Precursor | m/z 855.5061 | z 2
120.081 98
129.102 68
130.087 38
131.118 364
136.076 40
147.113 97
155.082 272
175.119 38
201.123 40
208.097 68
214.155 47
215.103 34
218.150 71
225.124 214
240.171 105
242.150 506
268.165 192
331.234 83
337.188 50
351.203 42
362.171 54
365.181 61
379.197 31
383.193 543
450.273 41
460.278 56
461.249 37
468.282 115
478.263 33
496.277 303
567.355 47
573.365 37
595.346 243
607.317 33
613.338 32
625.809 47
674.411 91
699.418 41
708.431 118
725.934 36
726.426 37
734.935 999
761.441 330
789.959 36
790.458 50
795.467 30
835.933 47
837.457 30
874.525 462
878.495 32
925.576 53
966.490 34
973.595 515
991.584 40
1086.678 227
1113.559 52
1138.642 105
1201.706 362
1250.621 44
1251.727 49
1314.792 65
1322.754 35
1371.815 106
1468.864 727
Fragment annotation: 734.935: y14++, 1468.864: y14, 383.193: int PGID, 973.595: y9, 242.150: b2, 874.525: y8, 1201.706: y11, 761.441: y7, 496.277: int PGIDI, 155.082: int PG, 595.346: int PGIDIV, 1086.678: y10, 225.124: b2-NH3, 268.165: int PGI, 1371.815: y13, 147.113: y1, 674.411: y6, 331.234: y3, 218.150: y2, 129.102: y1-H2O, 1314.792: y12, 460.278: y4, 790.458: y15-NH3++, 214.155: a2, 201.123: y2-NH3, 130.087: y1-NH3, 573.365: y5, 726.426: y14-NH3++, 725.934: y14-H2O++, 789.959: y15-H2O++, 379.197: b4-NH3
Peptide candidates:
1. LQPGIDIVISTLELAK: 0.99
Mods: none
Protein's organism: Photorhabdus laumondii
Neutral mass: 1708.998 Da

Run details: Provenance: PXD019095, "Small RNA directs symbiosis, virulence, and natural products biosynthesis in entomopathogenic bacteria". Sample from Photorhabdus laumondii. Digested with trypsin. The instrument used was Q Exactive.